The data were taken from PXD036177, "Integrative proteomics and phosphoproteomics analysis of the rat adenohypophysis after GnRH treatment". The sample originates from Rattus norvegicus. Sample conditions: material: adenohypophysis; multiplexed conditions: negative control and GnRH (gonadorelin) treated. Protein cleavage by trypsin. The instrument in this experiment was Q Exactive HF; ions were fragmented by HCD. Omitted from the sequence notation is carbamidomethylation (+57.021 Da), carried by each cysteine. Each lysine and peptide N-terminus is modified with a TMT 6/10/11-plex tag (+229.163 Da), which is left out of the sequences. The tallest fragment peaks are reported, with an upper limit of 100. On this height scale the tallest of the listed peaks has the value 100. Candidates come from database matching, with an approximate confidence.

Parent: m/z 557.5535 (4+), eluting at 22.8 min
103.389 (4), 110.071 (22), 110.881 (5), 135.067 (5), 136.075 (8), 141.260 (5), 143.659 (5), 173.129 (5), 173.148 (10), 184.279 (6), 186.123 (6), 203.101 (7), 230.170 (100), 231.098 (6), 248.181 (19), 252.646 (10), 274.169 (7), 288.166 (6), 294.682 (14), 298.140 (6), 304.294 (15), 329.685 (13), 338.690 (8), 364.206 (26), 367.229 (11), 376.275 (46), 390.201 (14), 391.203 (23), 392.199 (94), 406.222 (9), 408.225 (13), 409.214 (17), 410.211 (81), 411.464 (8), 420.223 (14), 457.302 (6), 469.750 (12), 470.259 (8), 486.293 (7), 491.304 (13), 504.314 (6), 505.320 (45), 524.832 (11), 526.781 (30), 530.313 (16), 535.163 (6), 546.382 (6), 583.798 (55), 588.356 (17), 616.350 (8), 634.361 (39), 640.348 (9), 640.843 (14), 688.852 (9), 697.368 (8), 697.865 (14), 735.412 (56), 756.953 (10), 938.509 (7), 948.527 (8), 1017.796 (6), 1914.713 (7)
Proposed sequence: HHATYVNNLNVTEEK
Probability correct: 0.99
Modified residues: only the fixed ones; Monoisotopic mass: 2226.1799 Da; Share of listed intensity explained: 49%; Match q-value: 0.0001; Precursor neutral mass: 2226.185 Da; Order not shown by the fragments: none
Peaks accounted for:
m/z 110.07: H immonium
m/z 136.08: Y immonium
m/z 230.17: intact tag
m/z 252.65: b2 2+
m/z 288.17: b3 2+
m/z 329.69: b4-H2O 2+
m/z 338.69: b4 2+
m/z 367.23: b1
m/z 376.28: y1
m/z 420.22: b5 2+
m/z 469.75: b6 2+
m/z 505.32: y2
m/z 526.78: b7 2+
m/z 583.80: b8 2+
m/z 616.35: y3-H2O
m/z 634.36: y3
m/z 640.35: b9 2+
m/z 688.85: b10-NH3 2+
m/z 697.37: b10 2+
m/z 735.41: y4
m/z 938.51: b6
m/z 948.53: y6